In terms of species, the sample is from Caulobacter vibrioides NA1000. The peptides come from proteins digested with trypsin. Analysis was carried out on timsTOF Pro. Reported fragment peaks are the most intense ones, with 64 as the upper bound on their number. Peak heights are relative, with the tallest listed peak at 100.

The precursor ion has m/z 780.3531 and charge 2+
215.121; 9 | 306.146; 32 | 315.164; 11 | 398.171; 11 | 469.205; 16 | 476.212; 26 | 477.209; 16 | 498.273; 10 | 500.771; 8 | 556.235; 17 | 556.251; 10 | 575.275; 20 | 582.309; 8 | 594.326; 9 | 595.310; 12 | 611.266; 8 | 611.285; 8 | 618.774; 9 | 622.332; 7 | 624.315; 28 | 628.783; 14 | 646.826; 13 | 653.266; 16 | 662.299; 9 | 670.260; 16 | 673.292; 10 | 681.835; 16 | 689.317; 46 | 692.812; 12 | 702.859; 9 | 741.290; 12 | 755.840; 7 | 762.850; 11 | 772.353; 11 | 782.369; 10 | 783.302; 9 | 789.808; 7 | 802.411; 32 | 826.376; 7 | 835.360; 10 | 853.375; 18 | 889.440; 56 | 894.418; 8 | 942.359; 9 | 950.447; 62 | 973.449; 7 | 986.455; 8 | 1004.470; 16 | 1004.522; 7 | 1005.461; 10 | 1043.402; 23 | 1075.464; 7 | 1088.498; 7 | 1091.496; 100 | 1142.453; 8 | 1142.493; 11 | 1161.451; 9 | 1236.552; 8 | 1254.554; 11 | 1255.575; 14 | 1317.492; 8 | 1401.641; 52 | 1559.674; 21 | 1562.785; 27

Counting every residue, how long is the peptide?
It contains 14 residues.

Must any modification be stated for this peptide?
No, none to report.

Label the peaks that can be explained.
476.212 y4
575.275 y5 +V
689.317 y6 +N
802.411 y7 +I
889.440 y8 +S
1004.470 y9 +D
1091.496 y10 +S
1254.554 y11 +Y
1401.641 y12 +F
306.146 b3 +SAF
469.205 b4 +Y
556.235 b5 +S
986.455 y9-H2O
1236.552 y11-H2O
618.774 y11-H2O(2+)
692.812 y12-NH3(2+)
653.266 b6-H2O
853.375 b8-H2O
315.164 SIN internal
398.171 FYS internal

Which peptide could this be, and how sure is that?
SAFYSDSINVDDAR
Confidence: 0.99
Competing matches: -

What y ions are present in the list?
y4, y5, y6, y7, y8, y9, y10, y11 and y12.

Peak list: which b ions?
b3, b4 and b5.

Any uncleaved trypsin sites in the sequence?
Zero missed sites.